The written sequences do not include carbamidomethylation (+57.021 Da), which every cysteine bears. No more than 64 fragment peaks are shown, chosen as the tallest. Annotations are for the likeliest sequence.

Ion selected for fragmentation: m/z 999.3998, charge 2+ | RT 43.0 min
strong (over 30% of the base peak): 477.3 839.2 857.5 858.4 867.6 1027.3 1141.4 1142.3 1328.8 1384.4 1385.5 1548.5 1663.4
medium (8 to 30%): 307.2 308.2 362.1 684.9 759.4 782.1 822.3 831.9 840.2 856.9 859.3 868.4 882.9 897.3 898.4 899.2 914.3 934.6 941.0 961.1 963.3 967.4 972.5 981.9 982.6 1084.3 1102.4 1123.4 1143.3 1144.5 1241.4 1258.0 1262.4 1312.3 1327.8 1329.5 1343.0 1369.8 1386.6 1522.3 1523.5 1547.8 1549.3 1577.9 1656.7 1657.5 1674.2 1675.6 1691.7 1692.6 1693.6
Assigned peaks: y2 at 307.2; a3 at 308.2; y4 at 477.3; y14++ at 831.9; b8 at 857.5; b8 isotope at 858.4; y15++ at 867.6; y7 at 897.3; b9 at 972.5; y9-H2O at 1123.4; y9 at 1141.4; y11 at 1327.8; y12 at 1384.4; y13 at 1547.8; b15 at 1691.7; b15 isotope at 1692.6
What it could be:
1. TYADYGSVDECMEGICK [0.99]
Modifications: only the fixed ones; Calculated mass: 1996.7853 Da; Precursor mass error: -0.1 ppm; Share of listed intensity explained: 31%; Backbone bonds with an ion: 10 of 16; Protein: Enhancer of rudimentary homolog (1700018B24Rik, Q9D9P6); Taxon: Mus musculus; Neutral mass: 1996.785 Da; Order not shown by the fragments: T1-Y2, S7-V8, C11-E13, G14-I15, C16-K17

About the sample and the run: Taxon: Mus musculus. Recorded for this sample: run type: fraction series; material: testis; extract: phosphopeptides, SCX-IMAC enrichment; fraction: 6. Protein cleavage by trypsin. The fragmentation method was CID, and the measurements were made on LTQ Orbitrap. Fragment tolerance: 0.5 m/z.